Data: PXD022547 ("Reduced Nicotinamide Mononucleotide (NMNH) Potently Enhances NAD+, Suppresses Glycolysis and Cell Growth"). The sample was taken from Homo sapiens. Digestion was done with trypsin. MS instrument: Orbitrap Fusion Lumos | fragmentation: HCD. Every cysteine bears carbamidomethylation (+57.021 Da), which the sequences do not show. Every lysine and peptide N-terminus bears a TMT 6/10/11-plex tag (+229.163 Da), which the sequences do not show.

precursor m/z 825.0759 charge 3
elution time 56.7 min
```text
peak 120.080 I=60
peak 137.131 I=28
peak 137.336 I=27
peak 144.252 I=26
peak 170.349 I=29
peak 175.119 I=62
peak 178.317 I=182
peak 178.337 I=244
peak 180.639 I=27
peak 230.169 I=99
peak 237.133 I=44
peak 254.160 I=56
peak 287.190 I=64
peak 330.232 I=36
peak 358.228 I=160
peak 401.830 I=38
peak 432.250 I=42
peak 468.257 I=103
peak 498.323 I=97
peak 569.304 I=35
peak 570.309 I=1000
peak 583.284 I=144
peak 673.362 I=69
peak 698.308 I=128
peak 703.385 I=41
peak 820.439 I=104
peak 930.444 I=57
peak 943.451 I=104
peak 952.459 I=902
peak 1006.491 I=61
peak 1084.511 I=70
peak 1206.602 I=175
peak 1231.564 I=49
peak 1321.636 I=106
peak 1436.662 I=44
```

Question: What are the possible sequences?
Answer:
  GAPDPRVDDDSLGEFPVTNSR, probability 99%

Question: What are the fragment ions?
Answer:
120.080: imm F
175.119: y1+
230.169: intact tag
254.160: internal-PR
287.190: b1+
330.232: a2+
358.228: b2+
468.257: internal-DPRV
570.309: b4+
583.284: internal-PRVDD
673.362: y6+
698.308: internal-PRVDDD
943.451: y17-H2O++
952.459: y17++
1006.491: y9+
1206.602: y11+
1321.636: y12+
1436.662: y13+

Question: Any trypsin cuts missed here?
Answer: Number missed: 1, directly after R6.

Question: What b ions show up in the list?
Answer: b1, b2 and b4.